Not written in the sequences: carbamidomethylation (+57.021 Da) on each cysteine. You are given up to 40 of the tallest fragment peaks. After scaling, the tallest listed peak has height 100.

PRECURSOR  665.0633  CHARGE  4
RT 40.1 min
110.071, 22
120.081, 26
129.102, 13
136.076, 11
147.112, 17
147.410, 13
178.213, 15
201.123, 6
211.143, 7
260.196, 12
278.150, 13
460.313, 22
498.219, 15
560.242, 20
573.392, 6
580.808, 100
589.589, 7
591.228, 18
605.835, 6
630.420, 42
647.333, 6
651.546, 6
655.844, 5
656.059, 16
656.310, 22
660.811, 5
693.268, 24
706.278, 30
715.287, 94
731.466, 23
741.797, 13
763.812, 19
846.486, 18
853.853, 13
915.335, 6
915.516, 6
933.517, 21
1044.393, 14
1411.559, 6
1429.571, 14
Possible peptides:
1. GDIHFDDDEHFTPPTSDTGISLLK [0.99]
Molecular formula: C117H173N29O42
Explained intensity: 63%
Observed mass: 2656.224 Da
Order taken from the database: G1-D8, F11-T12, P14-T15, S21-L22
Peaks accounted for:
- 715.287: b12^2+
- 630.420: y6
- 706.278: b12-18^2+
- 120.081: imm F
- 731.466: y7
- 460.313: y4
- 110.071: imm H
- 933.517: y9
- 763.812: b13^2+
- 846.486: y8
- 591.228: b10^2+
- 147.112: y1
- 498.219: internal PPTSD
- 1429.571: b12
- 1044.393: b9
- 853.853: b15-18^2+
- 129.102: y1-18
- 260.196: y2
- 915.516: y9-18
- 915.335: b8
- 605.835: y12-18^2+
- 573.392: y5
- 201.123: internal IS
- 1411.559: b12-18
- 660.811: parent-17^4+

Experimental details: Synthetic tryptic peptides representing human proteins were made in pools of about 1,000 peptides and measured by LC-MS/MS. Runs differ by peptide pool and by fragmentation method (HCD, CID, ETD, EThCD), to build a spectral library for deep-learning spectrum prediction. The sample: run type: standard; material: synthetic tryptic peptide pool. MS2 spectra: HCD, acquired on Orbitrap Fusion ETD. No biological sample was used; the peptides were synthesised.